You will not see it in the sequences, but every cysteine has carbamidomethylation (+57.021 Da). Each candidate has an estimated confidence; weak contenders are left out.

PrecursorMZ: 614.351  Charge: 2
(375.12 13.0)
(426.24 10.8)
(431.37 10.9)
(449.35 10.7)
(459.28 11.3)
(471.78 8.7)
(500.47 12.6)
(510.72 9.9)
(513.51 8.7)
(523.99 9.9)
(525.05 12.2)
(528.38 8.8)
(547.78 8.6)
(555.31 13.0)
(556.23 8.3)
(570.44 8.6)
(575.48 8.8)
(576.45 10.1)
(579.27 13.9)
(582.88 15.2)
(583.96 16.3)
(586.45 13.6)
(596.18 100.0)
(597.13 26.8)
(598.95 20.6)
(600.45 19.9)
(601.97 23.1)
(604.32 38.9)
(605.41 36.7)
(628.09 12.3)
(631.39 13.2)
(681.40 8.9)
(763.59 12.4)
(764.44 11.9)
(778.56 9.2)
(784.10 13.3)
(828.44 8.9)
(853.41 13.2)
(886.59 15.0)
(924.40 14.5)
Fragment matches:
m/z 375.12: y3
m/z 886.59: y8
m/z 500.47: y9++
m/z 853.41: b8
m/z 924.40: b9
Putative IDs: {"DILLVDALAER": "90%"}
Modifications: none
Theoretical neutral mass: 1226.6871 Da
Share of listed intensity explained: 11%
Cleavages seen: 4 of 10
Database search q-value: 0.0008
Residues the ladder does not order: D1-I2, L4-L8, E10-R11

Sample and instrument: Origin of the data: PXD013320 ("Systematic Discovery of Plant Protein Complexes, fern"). Sample: Ceratopteris richardii. The sample: run type: fraction series; material: frond extract; extract: native extract, size exclusion chromatography. The enzyme used for digestion was trypsin. MS/MS acquired on Orbitrap Fusion. Fragments were measured at unit resolution, so match them within 0.5 m/z.